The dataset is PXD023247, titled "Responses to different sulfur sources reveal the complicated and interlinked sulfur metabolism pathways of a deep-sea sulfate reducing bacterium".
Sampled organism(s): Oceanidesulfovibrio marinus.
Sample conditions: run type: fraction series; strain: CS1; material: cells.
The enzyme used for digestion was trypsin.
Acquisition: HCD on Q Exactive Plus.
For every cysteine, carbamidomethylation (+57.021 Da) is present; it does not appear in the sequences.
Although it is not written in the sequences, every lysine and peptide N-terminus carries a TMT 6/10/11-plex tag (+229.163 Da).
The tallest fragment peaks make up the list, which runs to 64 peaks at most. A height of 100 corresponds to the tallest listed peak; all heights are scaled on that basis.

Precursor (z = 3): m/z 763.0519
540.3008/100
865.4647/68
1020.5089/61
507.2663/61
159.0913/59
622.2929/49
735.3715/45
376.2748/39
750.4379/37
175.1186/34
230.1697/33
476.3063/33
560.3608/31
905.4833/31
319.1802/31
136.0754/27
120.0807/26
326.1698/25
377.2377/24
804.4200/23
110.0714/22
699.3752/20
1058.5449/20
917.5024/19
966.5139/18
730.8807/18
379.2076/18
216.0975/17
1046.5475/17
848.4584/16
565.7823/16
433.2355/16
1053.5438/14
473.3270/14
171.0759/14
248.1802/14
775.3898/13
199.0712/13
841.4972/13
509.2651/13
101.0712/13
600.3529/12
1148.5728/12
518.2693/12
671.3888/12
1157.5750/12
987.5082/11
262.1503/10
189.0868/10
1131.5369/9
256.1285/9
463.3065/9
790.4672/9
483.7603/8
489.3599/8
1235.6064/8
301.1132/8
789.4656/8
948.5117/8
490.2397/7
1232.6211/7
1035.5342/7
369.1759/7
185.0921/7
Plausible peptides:
1) FYPLDTSSQNGLIDQGFR [90%]
Modifications: only the fixed ones
Chemical formula: C100[13C]4H156N25[15N]O32
Calculated monoisotopic mass: 2286.1484 Da
Precursor mass error: -6.3 ppm
Explained intensity: 52%
Backbone bonds with an ion: 13 of 17
Stretches of unproven order: P3-L4, S8-N10, G16-F17
Peak annotations: 101.0712 Q immonium; 120.0807 F immonium; 136.0754 Y immonium; 171.0759 int TS-H2O; 175.1186 y_1+; 189.0868 int TS; 216.0975 int SQ; 230.1697 intact tag; 301.1132 int DQG; 326.1698 int PLD; 377.2377 b_1+; 379.2076 y_3+; 490.2397 y_4-NH3+; 507.2663 y_4+; 540.3008 b_2+; 565.7823 y_10-NH3++; 622.2929 y_5+; 735.3715 y_6+; 750.4379 b_4+; 848.4584 y_7+; 865.4647 b_5+; 905.4833 y_8+; 966.5139 b_6+; 1035.5342 b_7-H2O+; 1053.5438 b_7+